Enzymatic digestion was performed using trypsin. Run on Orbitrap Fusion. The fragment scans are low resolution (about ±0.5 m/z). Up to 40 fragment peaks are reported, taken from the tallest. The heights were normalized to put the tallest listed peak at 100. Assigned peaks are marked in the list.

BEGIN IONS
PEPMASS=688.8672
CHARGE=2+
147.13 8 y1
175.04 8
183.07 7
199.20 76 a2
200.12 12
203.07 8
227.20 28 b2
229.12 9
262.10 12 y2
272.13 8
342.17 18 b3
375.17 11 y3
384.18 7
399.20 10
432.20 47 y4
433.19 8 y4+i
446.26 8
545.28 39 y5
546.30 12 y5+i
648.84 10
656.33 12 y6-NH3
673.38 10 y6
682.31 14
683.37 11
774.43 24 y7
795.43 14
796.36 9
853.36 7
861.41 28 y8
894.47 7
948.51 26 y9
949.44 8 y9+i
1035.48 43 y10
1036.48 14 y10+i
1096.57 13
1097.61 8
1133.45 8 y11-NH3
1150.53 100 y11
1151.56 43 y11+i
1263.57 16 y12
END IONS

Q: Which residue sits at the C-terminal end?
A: Lysine (K).

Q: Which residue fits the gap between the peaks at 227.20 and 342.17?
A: The observed gap, 114.97, agrees with the residue mass of aspartate (D), 115.03.

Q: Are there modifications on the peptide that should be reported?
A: No modification to report.

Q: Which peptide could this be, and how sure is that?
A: ILDSSSTQLGLDK (confident)

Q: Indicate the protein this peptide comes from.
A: Type II secretion system protein E (Tery_1748, Q114R6), residues 388 to 400.

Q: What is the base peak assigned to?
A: m/z 1150.53 is assigned as y11, that is, the last 11 residues (DSSSTQLGLDK), charge 1+.

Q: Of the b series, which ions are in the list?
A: b2 and b3.

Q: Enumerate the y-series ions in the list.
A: y1, y2, y3, y4, y5, y6, y7, y8, y9, y10, y11 and y12.